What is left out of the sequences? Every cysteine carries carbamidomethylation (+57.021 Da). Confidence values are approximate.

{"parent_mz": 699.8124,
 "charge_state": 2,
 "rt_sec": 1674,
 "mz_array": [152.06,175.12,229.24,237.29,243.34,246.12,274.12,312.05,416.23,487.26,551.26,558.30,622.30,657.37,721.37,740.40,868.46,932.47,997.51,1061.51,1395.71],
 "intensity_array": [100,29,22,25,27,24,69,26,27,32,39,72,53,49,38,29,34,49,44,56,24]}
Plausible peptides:
1. LCEQM[Oxidation]VAAGTM[Oxidation]R (confidence 90%)
Formula: C54H95N17O20S3; Calculated mass: 1397.6101 Da; Share of listed intensity explained: 58%; Backbone bonds with an ion: 5 of 11; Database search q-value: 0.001; Protein match: Phosphoenolpyruvate carboxykinase [GTP] (pckG, Q1LHC7); Residues the ladder does not order: L1-C2, E3-M5, A8-M11
Assigned peaks: y6-64 558.30, b2 274.12, y10-64 1061.51, y6 622.30, y7-64 657.37, y9-64 932.47, y5 551.26, y7 721.37, y1 175.12, y4-64 416.23, a2 246.12

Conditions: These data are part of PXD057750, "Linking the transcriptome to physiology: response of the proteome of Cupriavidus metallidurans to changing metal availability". Taxonomy: Cupriavidus metallidurans CH34. The proteins had been digested by trypsin. Mass spectrometer: Orbitrap Exploris 480. Fragmentation method: HCD.